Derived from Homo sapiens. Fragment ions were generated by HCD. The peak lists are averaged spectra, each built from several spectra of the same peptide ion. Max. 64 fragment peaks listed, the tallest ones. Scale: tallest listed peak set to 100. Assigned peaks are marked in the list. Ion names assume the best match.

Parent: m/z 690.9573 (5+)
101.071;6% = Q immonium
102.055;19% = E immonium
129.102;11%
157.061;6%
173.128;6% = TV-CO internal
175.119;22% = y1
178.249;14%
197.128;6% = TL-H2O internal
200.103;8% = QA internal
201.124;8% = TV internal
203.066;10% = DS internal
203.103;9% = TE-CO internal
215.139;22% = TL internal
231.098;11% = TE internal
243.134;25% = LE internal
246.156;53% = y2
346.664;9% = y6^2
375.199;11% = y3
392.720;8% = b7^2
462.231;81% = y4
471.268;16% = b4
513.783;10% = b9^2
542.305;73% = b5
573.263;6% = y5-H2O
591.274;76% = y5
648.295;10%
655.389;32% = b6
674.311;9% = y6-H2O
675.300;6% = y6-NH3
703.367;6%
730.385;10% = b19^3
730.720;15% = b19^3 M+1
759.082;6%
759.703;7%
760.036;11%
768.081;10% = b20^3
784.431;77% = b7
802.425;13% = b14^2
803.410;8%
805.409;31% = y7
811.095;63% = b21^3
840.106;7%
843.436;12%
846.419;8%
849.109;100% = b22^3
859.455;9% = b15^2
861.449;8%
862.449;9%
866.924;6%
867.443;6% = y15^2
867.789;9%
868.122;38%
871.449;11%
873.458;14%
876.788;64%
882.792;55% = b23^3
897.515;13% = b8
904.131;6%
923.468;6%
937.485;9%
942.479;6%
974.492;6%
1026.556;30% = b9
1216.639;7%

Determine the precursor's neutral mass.
First m/z − 1.00728, then × 5: 3449.750 Da.

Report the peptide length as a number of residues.
Length: 30 residues.

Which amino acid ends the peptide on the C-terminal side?
Arginine (R).

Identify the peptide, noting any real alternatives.
  RTVNALEIELQAQHNLRDSLENTLTESEAR, secure

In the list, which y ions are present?
y1, y2, y3, y4, y5, y6, y7 and y15.

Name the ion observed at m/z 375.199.
m/z 375.199: y3, the last 3 residues (EAR), charge 1+.

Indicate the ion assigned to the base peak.
m/z 849.109 represents b22^3, namely the first 22 residues (RTVNALEIELQAQHNLRDSLEN), charge 3+.